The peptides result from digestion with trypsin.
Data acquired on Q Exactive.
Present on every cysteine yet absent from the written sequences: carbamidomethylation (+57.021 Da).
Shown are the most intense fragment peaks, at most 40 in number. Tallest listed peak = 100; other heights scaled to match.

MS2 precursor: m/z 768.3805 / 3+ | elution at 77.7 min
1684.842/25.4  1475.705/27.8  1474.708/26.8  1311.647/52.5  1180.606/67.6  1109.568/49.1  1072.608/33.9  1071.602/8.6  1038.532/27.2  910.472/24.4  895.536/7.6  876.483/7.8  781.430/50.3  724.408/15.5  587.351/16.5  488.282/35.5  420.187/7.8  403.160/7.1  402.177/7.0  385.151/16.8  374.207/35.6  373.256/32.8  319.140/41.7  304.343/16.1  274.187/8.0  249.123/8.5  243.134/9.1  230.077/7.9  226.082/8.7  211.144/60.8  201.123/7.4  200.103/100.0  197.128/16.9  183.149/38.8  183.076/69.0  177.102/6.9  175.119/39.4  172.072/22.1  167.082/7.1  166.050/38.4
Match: AQNGFTPLYMAAQEGHVDVVR
Posterior probability: 99%
Also possible: -
Mass error: +1.4 ppm
Backbone bonds with an ion: 15 of 20
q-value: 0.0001
Neutral mass: 2302.120 Da
Residues whose order the peaks leave open: A1-Q2, N3-T6, P7-L8
Assignments: b2 at 200.103, b2-NH3 at 183.076, y11 at 1180.606, PL internal at 211.144, y12 at 1311.647, y7 at 781.430, y10 at 1109.568, NGF internal at 319.140, y1 at 175.119, PL-CO internal at 183.149, PLY internal at 374.207, y4 at 488.282, y3 at 373.256, y13+i at 1475.705, y9 at 1038.532, y13 at 1474.708, y15 at 1684.842, y8 at 910.472, NG internal at 172.072, y5 at 587.351, y6 at 724.408, FT internal at 249.123, y2 at 274.187, NGFT internal at 420.187